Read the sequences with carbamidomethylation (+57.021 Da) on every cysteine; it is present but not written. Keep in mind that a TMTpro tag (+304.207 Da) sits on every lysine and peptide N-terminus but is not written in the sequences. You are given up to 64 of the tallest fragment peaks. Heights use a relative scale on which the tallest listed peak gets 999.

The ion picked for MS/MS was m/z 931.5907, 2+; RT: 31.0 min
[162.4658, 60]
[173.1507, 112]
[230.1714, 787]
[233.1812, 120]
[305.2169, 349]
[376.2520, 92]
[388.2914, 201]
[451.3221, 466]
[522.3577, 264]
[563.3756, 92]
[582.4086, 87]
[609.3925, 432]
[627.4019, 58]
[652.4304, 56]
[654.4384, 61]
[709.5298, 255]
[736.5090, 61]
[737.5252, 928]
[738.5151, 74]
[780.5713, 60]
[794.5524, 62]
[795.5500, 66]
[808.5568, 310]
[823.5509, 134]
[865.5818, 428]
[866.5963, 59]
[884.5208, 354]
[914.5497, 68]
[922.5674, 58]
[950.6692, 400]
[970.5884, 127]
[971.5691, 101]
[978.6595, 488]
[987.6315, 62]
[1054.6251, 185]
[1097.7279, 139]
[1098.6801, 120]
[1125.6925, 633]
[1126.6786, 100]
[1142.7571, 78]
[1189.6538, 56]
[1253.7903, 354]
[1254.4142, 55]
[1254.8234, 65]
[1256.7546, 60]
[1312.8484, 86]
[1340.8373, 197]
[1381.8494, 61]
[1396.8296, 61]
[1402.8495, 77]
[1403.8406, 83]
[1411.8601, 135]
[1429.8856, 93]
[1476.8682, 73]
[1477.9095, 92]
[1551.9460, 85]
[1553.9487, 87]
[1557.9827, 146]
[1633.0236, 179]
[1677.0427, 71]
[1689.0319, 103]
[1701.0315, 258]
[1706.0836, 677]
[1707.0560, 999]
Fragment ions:
- y1, 451.3221
- y2, 522.3577
- y3, 609.3925
- y5, 884.5208
- y7, 1054.6251
- b1, 737.5252
- b2, 808.5568
- b3, 865.5818
- b4, 978.6595
- b5^2+, 563.3756
- b6, 1253.7903
- b6^2+, 627.4019
- b7, 1340.8373
- b8, 1411.8601
- a1, 709.5298
- a2, 780.5713
- a4, 950.6692
- tag ion, 305.2169
Possible peptides:
1. KAGIFQSAK, probability 0.99
Mods: only the fixed ones; Molecular formula: C67[13C]21H147N15[15N]6O21; Bonds covered: 8 of 8; Source protein: Cytochrome c oxidase subunit 6C (Cox6c, Q9CPQ1); Taxon: Mus musculus; Measured neutral mass: 1861.167 Da; Order not shown by the fragments: none

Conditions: The biological source of the sample is Mus musculus. Conditions of this sample: material: medial prefrontal cortex. Protease for the digest: trypsin. The instrument used was Orbitrap Fusion Lumos.